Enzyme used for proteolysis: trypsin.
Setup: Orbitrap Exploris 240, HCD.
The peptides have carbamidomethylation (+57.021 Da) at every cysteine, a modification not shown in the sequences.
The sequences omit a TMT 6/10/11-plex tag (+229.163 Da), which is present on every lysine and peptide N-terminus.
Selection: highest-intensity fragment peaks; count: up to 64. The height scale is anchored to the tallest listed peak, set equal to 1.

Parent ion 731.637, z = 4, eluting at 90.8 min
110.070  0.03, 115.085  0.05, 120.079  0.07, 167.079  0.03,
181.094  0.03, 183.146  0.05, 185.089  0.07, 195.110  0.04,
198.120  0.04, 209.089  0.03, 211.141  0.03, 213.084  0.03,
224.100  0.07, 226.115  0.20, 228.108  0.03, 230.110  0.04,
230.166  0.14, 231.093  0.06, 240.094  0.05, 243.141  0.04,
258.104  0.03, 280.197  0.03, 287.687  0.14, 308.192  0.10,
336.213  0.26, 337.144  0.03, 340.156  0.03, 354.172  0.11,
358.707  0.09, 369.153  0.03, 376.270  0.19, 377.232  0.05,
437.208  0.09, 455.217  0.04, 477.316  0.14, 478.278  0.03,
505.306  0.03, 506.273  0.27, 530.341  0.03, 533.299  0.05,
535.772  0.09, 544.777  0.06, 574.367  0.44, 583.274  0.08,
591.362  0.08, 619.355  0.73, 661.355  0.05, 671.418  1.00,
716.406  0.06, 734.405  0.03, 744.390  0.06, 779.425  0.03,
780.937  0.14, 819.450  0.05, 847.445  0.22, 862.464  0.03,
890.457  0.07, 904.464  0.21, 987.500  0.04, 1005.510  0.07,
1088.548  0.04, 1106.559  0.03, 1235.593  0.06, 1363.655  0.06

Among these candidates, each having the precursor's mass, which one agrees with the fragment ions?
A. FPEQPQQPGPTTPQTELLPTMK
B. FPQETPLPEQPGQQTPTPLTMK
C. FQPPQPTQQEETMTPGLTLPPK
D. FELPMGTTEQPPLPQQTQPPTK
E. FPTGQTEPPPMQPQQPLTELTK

It is D, FELPMGTTEQPPLPQQTQPPTK.

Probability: 0.99
Assigned peaks: 120.08 imm. F, 183.15 internal LP-CO, 195.11 internal PP, 198.12 internal QP-CO, 211.14 internal LP, 213.08 internal TE-H2O, 226.12 internal QP, 230.11 internal QT, 230.17 intact tag, 231.09 internal TE, 240.09 internal EQ-H2O, 258.10 internal EQ, 287.69 y3^2, 308.19 internal PPL, 336.21 y4^2, 354.17 internal PQQ, 376.27 y1, 377.23 b1, 455.22 internal PQQT, 477.32 y2, 478.28 a2, 506.27 b2, 533.30 internal PPLPQ, 574.37 y3, 583.27 internal PQQTQ, 591.36 a3, 619.36 b3, 661.36 internal PPLPQQ, 671.42 y4, 716.41 b4, 780.94 y12^2, 819.45 a5, 847.45 b5, 904.46 b6, 987.50 b7-H2O, 1005.51 b7, 1088.55 b8-H2O, 1106.56 b8, 1235.59 b9, 1363.66 b10